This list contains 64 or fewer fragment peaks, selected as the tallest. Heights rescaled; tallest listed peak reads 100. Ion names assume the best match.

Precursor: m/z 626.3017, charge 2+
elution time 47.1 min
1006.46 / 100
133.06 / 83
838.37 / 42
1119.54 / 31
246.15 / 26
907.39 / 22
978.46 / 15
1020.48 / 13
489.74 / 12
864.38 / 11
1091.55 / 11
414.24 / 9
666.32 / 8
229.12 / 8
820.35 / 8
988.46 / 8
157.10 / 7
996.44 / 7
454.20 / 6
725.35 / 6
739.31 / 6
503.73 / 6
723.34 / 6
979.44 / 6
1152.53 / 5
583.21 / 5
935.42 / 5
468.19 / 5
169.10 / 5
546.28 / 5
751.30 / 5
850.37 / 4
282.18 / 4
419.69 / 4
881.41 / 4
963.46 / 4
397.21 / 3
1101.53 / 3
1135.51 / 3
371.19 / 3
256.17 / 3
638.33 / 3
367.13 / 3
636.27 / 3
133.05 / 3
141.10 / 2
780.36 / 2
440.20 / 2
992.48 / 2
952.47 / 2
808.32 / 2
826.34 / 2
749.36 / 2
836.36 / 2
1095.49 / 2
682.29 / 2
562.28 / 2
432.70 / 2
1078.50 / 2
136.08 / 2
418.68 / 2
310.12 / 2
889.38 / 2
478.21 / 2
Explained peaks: {"133.06": "y(1) +N", "246.15": "y(2) +L", "414.24": "y(4) +PA", "780.36": "y(8)", "881.41": "y(9) +T", "996.44": "y(10) +D", "1152.53": "y(12) +GV", "157.10": "b(2) +VG", "256.17": "b(3) +V", "371.19": "b(4) +D", "666.32": "b(7) +TGH", "723.34": "b(8) +G", "838.37": "b(9) +D", "419.69": "b(9)++", "935.42": "b(10) +P", "1006.46": "b(11) +A", "503.73": "b(11)++", "1119.54": "b(12) +L", "229.12": "y(2)-NH3", "397.21": "y(4)-NH3", "864.38": "y(9)-NH3", "432.70": "y(9)-NH3++", "1135.51": "y(12)-NH3", "820.35": "b(9)-H2O", "988.46": "b(11)-H2O", "1101.53": "b(12)-H2O", "638.33": "a(7)", "978.46": "a(11)", "1091.55": "a(12)", "141.10": "internal-PA-CO", "169.10": "internal-PA", "282.18": "internal-PAL", "310.12": "internal-HGD", "367.13": "internal-GHGD"}
Match: VGVDTGHGDPALN
Reliability: 0.99
PTMs: none; Theoretical neutral mass: 1250.5891 Da; Explained intensity: 76%; Cleavages seen: 11 of 12; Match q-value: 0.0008; Residues the ladder does not order: G6-H7

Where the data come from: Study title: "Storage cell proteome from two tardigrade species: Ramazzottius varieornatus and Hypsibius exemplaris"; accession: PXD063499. Organisms in this study: Ramazzottius varieornatus and Hypsibius exemplaris. Two tardigrade species with different desiccation tolerance were compared by proteomics of their isolated storage cells, aiming to identify protein differences that could explain the tolerance disparity. Storage cells were isolated from starved adult animals of each species. Recorded for this sample: material: storage cells; treatment: starved 48 h. Enzyme: trypsin. Mass spectrometer: Orbitrap Exploris 480. Fragmentation method: HCD.